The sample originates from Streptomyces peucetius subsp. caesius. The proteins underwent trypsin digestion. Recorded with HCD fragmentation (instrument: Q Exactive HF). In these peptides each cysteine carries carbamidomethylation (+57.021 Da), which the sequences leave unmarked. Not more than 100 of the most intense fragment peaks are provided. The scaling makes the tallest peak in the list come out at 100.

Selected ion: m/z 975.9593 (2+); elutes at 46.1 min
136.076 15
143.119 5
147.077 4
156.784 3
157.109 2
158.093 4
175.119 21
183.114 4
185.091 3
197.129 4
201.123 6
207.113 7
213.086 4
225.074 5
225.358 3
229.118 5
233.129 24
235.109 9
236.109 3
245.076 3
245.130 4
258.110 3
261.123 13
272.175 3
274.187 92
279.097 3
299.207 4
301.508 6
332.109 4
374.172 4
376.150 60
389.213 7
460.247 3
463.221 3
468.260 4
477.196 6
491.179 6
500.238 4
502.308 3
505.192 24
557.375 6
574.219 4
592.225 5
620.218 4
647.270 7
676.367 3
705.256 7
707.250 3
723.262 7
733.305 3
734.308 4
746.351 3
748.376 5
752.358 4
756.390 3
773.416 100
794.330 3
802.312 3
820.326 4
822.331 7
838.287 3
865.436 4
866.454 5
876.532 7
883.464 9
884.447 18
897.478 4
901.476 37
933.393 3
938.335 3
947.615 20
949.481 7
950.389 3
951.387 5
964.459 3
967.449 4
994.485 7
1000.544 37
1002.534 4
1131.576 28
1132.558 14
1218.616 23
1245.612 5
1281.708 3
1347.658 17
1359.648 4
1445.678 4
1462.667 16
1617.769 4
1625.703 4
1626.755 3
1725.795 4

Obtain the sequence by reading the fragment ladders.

The precursor at m/z 975.9593 with charge 2+ has a neutral mass of 1949.904 Da.

y series, C-terminal residue first, counted from water plus a proton (19.018):
y1 175.119: +156.101 = R
y2 274.187: +99.068 = V
y3 389.213: +115.026 = D
y4 502.308: +113.095 = L/I
y6 676.367: +174.059 = perhaps S + S
y7 773.416: +97.049 = P
y8 901.476: +128.060 = Q
y9 1000.544: +99.068 = V
y10 1131.576: +131.032 = M
y11 1218.616: +87.040 = S
y12 1347.658: +129.042 = E
y13 1462.667: +115.009 = D
Difference between MH+ and the last y ion: 488.24 = an unassigned stretch

b ladder (N-terminus first), start = proton (1.007):
b2 229.118: +228.111 = a gap that fits D + L/I, or E + V, or M + P (order open)
b(n) 733.305: +504.187 = an unassigned stretch
b(n) 820.326: +87.021 = S

Given the precursor mass, the b ion at 229.118 and the y ion at 1462.667 break bonds that are 260.13 apart: a gap that fits F + L/I, or L/I + M(+15.99), or P + Y (order open)

These singly charged ions give only part of the sequence: [gap 228.111][gap 260.13]DESMVQP[gap 174.059]LDVR. L is written for L/I.

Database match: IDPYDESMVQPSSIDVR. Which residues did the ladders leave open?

228.111 Da is ID, whose residues add up to 228.111.
260.13 Da is PY, whose residues add up to 260.116.
174.059 Da is SS, whose residues add up to 174.064.
The peptide's calculated mass is 1949.904 Da.

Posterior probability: 0.99
Peaks accounted for: 136.08: imm(Y); 157.11: y1-H2O; 158.09: y1-NH3; 175.12: y1; 185.09: PS internal; 201.12: a2; 213.09: DP internal; 229.12: b2; 233.13: PY-CO internal; 245.08: DE internal; 261.12: PY internal; 274.19: y2; 279.10: YD internal; 332.11: DES internal; 376.15: DPY internal; 389.21: y3; 491.18: DPYD internal; 500.24: PSSID internal; 502.31: y4; 505.19: PYDE internal; 592.23: PYDES internal; 676.37: y6; 723.26: PYDESM internal; 733.31: b6; 756.39: y7-NH3; 773.42: y7; 820.33: b7; 883.46: y8-H2O; 884.45: y8-NH3; 901.48: y8; 951.39: b8; 967.45: precursor-NH3^2; 1000.54: y9; 1131.58: y10; 1218.62: y11; 1347.66: y12; 1445.68: y13-NH3; 1462.67: y13